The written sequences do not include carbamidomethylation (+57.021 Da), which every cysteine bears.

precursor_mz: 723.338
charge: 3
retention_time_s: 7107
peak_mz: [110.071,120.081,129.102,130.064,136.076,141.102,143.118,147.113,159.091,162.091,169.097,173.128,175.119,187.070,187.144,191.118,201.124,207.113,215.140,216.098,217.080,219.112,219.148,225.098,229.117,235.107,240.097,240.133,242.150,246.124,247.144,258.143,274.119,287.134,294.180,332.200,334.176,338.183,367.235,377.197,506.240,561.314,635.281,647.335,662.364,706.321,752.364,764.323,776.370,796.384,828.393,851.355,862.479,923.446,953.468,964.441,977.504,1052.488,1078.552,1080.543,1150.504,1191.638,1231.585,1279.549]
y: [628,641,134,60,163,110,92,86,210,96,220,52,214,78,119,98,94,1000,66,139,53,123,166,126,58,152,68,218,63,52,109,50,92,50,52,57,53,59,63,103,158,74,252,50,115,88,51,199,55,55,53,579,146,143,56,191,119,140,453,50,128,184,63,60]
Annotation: 175.12 is y1 +R, 377.20 is y3 +MA, 506.24 is y4 +E, 635.28 is y5 +E, 764.32 is y6 +E, 851.36 is y7 +S, 964.44 is y8 +L, 1150.50 is y10 +GE, 1279.55 is y11 +E, 247.14 is b2 +VF, 334.18 is b3 +S, 219.15 is a2, 120.08 is imm(F), 159.09 is imm(W)
Likeliest peptide: VFSWLQQEGELSEEEMAR
Assignment confidence: 99%
Modifications: none
Molecular formula: C94H142N24O33S
Monoisotopic mass: 2166.9892 Da
Explained intensity: 32%
Organism: Mus musculus
Measured neutral mass: 2166.992 Da
Order taken from the database: V1-F2, W4-Q7, G9-E10, M16-A17

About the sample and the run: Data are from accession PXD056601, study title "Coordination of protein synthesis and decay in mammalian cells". Species of origin: Mus musculus. The digestion used trypsin. Note that the data were acquired on Orbitrap Exploris 480 with HCD fragmentation.